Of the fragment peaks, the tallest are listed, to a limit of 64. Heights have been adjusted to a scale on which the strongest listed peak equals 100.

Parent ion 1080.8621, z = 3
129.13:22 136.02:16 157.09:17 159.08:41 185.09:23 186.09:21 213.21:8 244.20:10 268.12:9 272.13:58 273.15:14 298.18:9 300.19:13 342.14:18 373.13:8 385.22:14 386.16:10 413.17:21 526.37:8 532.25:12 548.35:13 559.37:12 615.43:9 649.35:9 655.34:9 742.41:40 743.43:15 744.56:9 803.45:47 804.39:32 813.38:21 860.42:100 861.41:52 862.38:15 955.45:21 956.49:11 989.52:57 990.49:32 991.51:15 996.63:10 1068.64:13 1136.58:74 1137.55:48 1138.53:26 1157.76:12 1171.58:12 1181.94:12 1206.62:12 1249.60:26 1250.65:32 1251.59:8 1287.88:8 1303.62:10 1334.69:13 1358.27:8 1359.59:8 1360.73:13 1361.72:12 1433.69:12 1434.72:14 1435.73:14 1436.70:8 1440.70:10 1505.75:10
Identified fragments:
ion	m/z
y2 +PR	272.13
y3 +I	385.22
y4 +Y	548.35
y5 +T	649.35
y7 +PG	803.45
y8 +G	860.42
y9 +E	989.52
y10 +F	1136.58
y11 +L	1249.60
y12 +W	1435.73
y24^2	1358.27
b2 +AL	185.09
b3 +L	298.18
b4 +D	413.17
b5 +L	526.37
b6 +E	655.34
b12	1334.69
b13 +V	1433.69
b18^2	996.63
a7	742.41
a2 or y1-H2O	157.09
b11 or y21^2	1171.58
imm. Y	136.02
imm. W	159.08
y7 iso1	804.39
y8 iso1	861.41
y9 iso1	990.49
y10 iso1	1137.55
b13 iso1	1434.72
y12 iso1	1436.70
Peptide call: ALLDLEDESGKYVAGDEWLFEGPGTYIPR (99%)
Mods: none | Formula: C148H218N34O48 | Explained intensity: 65% | Bonds covered: 17 of 28 | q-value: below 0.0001 | Neutral mass: 3239.564 Da | Residues the ladder does not order: A1-L2, D7-Y12, A14-E17, P23-G24, P28-R29

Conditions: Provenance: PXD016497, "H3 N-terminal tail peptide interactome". The sample originates from Xenopus laevis. Digestion: trypsin. Instrument used: Orbitrap Fusion. Fragmentation used: HCD. The fragment scans are low resolution (about ±0.5 m/z).